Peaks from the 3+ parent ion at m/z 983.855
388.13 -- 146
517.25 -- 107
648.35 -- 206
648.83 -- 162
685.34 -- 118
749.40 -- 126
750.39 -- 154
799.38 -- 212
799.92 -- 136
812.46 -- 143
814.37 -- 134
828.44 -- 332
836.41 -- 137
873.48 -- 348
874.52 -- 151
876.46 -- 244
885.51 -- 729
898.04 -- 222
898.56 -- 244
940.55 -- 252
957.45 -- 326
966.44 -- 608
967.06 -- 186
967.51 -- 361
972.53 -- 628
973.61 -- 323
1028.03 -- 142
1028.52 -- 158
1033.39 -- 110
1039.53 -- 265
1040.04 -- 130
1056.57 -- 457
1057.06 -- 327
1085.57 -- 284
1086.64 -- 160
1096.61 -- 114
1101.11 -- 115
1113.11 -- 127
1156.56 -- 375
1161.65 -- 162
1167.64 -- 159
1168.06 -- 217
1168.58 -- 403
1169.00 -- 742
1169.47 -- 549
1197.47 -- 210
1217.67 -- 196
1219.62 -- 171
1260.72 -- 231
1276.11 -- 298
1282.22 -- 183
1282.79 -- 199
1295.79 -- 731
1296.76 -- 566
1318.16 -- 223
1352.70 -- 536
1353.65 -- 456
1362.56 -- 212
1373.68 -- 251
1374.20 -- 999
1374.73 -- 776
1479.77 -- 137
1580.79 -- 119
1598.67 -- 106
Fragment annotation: 388.13 = y4; 517.25 = y5 +E; 873.48 = y8 +NEL; 972.53 = y9 +V; 1295.79 = y12 +PLL; 648.35 = y12 2+; 1156.56 = b12; 876.46 = b19 2+; 1039.53 = b22 2+ +LLV; 1374.20 = b28 2+; 799.38 = b17 2+ or y16 2+; 1085.57 = b11 or y10; 1352.70 = b14 or y13; 1580.79 = y16-NH3 or b17-NH3; 874.52 = y8 isotope; 973.61 = y9 isotope
Proposed sequence: AQASTHGVGLYAPVACAGPLLVNELEALGK
Match confidence: 90%
Lower-ranked matches: n/a
Stretches of unproven order: A1-A12, P13-G18, N23-L25, A27-L28, G29-K30

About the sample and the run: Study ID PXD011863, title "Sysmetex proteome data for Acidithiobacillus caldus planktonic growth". The biological source of the sample is Acidithiobacillus caldus. Recorded for this sample: material: planktonic cells. The peptides come from proteins digested with trypsin. The instrument in this experiment was LTQ Orbitrap Elite. Fragment m/z values are accurate only to about 0.5.